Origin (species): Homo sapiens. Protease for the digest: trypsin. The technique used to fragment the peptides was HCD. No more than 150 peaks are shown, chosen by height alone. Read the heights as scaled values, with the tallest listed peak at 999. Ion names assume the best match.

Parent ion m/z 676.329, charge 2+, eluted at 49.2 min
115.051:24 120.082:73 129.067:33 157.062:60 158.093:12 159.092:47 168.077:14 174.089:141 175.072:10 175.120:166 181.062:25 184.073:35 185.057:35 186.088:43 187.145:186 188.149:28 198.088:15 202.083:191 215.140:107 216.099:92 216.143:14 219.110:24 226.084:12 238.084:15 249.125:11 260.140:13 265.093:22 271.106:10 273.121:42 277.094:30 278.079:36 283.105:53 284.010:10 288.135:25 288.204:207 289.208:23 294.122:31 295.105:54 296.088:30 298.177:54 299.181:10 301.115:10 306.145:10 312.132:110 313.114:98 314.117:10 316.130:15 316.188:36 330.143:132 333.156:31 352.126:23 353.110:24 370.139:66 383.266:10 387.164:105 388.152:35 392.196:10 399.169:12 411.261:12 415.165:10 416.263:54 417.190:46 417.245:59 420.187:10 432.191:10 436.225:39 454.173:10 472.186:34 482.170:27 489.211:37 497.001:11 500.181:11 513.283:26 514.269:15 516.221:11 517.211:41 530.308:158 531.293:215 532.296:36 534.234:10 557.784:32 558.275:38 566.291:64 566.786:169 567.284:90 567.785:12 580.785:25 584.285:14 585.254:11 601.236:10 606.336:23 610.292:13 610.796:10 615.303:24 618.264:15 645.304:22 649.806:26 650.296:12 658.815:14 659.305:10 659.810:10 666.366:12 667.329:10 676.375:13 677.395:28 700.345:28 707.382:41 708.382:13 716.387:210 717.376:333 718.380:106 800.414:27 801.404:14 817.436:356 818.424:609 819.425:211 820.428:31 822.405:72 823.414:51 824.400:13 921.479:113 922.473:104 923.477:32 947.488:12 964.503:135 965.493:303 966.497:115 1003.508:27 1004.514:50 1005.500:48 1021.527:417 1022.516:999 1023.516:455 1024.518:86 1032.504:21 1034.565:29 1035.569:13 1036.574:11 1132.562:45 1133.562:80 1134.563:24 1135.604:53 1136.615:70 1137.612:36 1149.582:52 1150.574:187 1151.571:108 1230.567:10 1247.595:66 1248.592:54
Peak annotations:
120.082	Imm-F
158.093	y1-NH3
159.092	Imm-W
174.089	a2
175.120	y1
184.073	b2-H2O
185.057	b2-NH3
186.088	internal QG
198.088	internal SQ-H2O
202.083	b2
216.099	internal SQ
249.125	internal FT
260.140	internal TW-CO
273.121	internal SQG
288.135	internal TW
288.204	y2
289.208	y2 isotope
306.145	internal GFT
312.132	b3-H2O
313.114	b3-NH3
314.117	b3-NH3 isotope
330.143	b3
333.156	internal QGF
370.139	b4-NH3
387.164	b4
417.245	y3
513.283	y4-H2O
514.269	y4-NH3
516.221	b5-H2O
517.211	b5-NH3
531.293	y4
532.296	y4 isotope
534.234	b5
566.786	y9-H2O++
567.284	y9-H2O++ isotope
567.785	y9-H2O++ 2nd isotope
618.264	b6-NH3
667.329	precursor-H2O++
700.345	y5-NH3
717.376	y5
718.380	y5 isotope
800.414	y6-H2O
801.404	y6-NH3
818.424	y6
819.425	y6 isotope
820.428	y6 2nd isotope
947.488	y7-H2O
965.493	y7
966.497	y7 isotope
1004.514	y8-H2O
1005.500	y8-NH3
1022.516	y8
1023.516	y8 isotope
1024.518	y8 2nd isotope
1132.562	y9-H2O
1150.574	y9
1151.571	y9 isotope
Best hit: NSQGFTWNQ(+0.98)LR [0.65] or NSQGFTWN(+0.98)QLR [0.35]
Protein: Interleukin-18 receptor accessory protein (IL18RAP, O95256)
Protein positions: 563-573
Protein's organism: Homo sapiens